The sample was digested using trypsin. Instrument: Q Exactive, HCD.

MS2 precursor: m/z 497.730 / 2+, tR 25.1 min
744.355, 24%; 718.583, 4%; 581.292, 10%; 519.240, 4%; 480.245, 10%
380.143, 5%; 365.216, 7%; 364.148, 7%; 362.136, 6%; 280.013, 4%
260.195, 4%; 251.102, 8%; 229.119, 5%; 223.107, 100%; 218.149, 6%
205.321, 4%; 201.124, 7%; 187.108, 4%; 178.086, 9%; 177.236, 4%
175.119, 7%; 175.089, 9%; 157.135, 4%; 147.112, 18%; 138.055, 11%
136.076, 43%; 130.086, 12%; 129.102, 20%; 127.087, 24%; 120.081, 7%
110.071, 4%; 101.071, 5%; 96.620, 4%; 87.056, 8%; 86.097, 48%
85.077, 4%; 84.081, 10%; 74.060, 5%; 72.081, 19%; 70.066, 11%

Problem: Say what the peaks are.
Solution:
| m/z | ion |
|---|---|
| 74.06 | immonium T |
| 84.08 | immonium K-NH3 |
| 120.08 | immonium F |
| 129.10 | y1-H2O |
| 130.09 | y1-NH3 |
| 136.08 | immonium Y |
| 147.11 | y1 |
| 201.12 | y2-NH3 |
| 218.15 | y2 |
| 223.11 | a2 |
| 251.10 | b2 |
| 362.14 | internal YTD-H2O |
| 364.15 | internal TDF |
| 365.22 | y3 |
| 380.14 | internal YTD |
| 480.25 | y4 |
| 581.29 | y5 |
| 744.36 | y6 |

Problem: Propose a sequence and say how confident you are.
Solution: SYYTDFAK
Chance of being right: 0.99
Other candidates: none

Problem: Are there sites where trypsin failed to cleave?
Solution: None.

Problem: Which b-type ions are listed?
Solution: b2.

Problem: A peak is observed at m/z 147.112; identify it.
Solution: The peak at m/z 147.112 is assigned to y1, which represents the last residue (K), charge 1+.